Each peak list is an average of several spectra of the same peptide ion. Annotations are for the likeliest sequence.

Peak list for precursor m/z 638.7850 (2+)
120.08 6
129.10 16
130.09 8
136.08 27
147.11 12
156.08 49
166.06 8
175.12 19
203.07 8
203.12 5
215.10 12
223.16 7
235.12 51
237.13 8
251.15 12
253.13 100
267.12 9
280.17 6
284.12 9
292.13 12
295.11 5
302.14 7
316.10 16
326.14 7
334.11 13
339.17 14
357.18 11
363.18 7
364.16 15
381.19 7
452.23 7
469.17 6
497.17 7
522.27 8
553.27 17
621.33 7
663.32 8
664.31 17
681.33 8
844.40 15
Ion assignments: imm. Y = 136.08, y1 = 156.08, int(N[Deamidated]S) = 203.07, b2 = 215.10, y2-H2O = 235.12, y2 = 253.13, int(MY-CO) = 267.12, b3-H2O = 284.12, int(YQ) = 292.13, int(MY) = 295.11, b3 = 302.14, int(N[Deamidated]SM-H2O) = 316.10, int(N[Deamidated]SM) = 334.11, y3-H2O = 363.18, y3-NH3 = 364.16, y3 = 381.19, y4 = 452.23, int(N[Deamidated]SMY) = 497.17, y5 = 553.27, y6-H2O = 663.32, y6-NH3 = 664.31, y6 = 681.33, y7 = 844.40
Matches: {"VN[Deamidated]SMYQTAQPH": 0.99}
Elemental formula: C54H81N15O19S
Theoretical neutral mass: 1275.5554 Da
Share of listed intensity explained: 73%
Cleavages seen: 9 of 10
Protein match: Soluble pyridine nucleotide transhydrogenase (sthA, P27306)
Position in protein: 295-305
Residues the ladder does not order: V1-N2

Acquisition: The specimen is from Escherichia coli. Spectra were acquired by HCD fragmentation.